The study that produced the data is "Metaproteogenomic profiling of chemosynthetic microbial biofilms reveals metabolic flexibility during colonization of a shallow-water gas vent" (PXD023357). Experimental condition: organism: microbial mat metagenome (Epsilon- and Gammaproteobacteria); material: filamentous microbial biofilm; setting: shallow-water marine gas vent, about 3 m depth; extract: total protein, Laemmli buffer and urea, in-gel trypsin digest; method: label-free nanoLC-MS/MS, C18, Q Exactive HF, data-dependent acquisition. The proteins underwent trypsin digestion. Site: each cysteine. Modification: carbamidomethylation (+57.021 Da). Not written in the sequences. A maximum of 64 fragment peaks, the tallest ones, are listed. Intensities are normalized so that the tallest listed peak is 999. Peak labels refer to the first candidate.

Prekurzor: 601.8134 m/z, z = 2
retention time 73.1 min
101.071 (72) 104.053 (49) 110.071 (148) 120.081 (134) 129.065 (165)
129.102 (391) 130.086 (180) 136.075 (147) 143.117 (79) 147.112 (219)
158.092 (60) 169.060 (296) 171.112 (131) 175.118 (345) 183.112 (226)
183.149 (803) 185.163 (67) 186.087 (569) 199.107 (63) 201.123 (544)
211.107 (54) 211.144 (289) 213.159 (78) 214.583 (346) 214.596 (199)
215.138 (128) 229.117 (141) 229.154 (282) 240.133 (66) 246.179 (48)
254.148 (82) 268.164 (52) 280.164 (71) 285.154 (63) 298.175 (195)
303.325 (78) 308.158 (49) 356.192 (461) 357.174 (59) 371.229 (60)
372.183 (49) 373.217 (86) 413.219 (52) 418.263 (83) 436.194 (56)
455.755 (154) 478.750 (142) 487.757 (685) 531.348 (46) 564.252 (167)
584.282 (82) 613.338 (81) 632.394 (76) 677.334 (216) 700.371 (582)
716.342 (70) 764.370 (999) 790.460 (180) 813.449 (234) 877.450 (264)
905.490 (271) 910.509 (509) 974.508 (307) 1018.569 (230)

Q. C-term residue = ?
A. Arginine (R).

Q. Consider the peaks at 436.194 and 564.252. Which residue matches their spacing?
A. The gap is 128.058, which matches glutamine (Q), residue mass 128.059.

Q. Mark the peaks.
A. 764.37 is y6 | 487.76 is y8^2 | 700.37 is y6-64 | 201.12 is a2 | 910.51 is y8-64 | 356.19 is LQN internal | 175.12 is y1 | 974.51 is y8 | 877.45 is y7 | 813.45 is y7-64 | 677.33 is y5 | 298.18 is a3 | 564.25 is y4 | 455.76 is y8-64^2 | 478.75 is y8-18^2 | 229.12 is b2 | 613.34 is y5-64 | 101.07 is immonium Q | 158.09 is y1-17 | 436.19 is y3 | 211.11 is b2-18 | 104.05 is immonium M | 308.16 is b3-18

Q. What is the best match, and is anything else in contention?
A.
* EVPLSLQNM(+15.99)R - 99%

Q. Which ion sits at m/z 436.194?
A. The ion observed at m/z 436.194 is y3. It represents the last 3 residues (NMR), charge 1+.